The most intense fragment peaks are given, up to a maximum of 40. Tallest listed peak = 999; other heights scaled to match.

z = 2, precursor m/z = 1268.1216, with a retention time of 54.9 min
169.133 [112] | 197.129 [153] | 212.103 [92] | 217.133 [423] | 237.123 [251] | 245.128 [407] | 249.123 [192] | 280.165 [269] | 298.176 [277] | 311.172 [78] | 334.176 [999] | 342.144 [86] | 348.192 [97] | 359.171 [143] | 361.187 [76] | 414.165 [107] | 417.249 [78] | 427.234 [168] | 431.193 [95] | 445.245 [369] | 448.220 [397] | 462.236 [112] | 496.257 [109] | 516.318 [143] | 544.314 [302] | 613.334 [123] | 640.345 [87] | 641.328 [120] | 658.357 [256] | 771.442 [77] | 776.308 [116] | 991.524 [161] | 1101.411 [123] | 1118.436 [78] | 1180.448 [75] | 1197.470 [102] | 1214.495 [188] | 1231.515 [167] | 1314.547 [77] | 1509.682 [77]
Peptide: TNTESNENNNITVIPVTFVNPFA
Confidence: good
Other possibilities: none close
Mods: none
Formula: C111H171N29O39
Calculated monoisotopic mass: 2534.2289 Da
Precursor error: -0.1 ppm
Explained intensity: 63%
Cleavages seen: 7 of 22
Protein match: CARDB domain-containing protein (Fjoh_0549, A5FMI0)
Organism: Flavobacterium johnsoniae
Fragment matches: {"237.123": "y2", "334.176": "y3", "448.220": "y4", "991.524": "y9", "776.308": "b7", "1118.436": "b10", "1231.515": "b11", "431.193": "y4-NH3", "1101.411": "b10-NH3", "1214.495": "b11-NH3", "1314.547": "b12-H2O", "280.165": "int. PVT-H2O", "298.176": "int. PVT", "311.172": "int. VNP", "348.192": "int. VTF", "359.171": "int. NPF", "361.187": "int. FVN", "445.245": "int. PVTF", "462.236": "int. TFVN", "544.314": "int. PVTFV", "658.357": "int. PVTFVN"}

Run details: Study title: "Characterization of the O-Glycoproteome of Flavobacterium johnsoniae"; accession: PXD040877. Sample organism: Flavobacterium johnsoniae UW101. Sample conditions: strain: UW101; extract: SDS-PAGE gel bands, trypsin digest. The sample was digested using trypsin. Source instrument: Orbitrap Fusion Lumos.